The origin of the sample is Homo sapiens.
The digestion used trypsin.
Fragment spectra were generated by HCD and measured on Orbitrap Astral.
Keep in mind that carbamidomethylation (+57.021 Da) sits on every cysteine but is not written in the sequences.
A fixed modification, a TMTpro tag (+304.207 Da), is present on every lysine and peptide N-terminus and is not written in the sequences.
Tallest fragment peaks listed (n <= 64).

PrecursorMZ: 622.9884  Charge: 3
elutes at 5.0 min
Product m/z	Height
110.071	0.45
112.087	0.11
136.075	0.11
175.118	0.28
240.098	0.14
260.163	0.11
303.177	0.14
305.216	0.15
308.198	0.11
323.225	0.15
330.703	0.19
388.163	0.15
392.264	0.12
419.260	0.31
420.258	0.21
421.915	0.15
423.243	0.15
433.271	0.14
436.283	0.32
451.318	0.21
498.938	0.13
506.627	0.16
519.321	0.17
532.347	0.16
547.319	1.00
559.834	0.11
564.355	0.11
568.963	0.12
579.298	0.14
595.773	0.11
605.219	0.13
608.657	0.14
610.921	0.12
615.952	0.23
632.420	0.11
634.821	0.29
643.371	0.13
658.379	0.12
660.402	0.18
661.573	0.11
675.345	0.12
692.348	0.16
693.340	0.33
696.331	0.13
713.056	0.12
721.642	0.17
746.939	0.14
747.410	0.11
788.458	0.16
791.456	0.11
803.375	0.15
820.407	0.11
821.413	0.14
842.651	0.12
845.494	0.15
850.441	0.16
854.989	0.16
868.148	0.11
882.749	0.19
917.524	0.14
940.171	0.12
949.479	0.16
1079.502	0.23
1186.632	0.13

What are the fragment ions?
y1 +R (175.118); y2 +Q (303.177); y5 +QFN (692.348); y6 +Q (820.407); y9 +GAM (1079.502); b1 +N (419.260); b2 +Q (547.319); b3 +L (660.402); b4 +Q (788.458); b5 +G (845.494); y6-17 (803.375); y10-17(2+) (595.773); b3-17 (643.371); a2 (519.321); int MQQ (388.163); immonium R-17 (112.087); tag ion (305.216)

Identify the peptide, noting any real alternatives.
NQLQGAMQQFNQR
Posterior probability: 0.99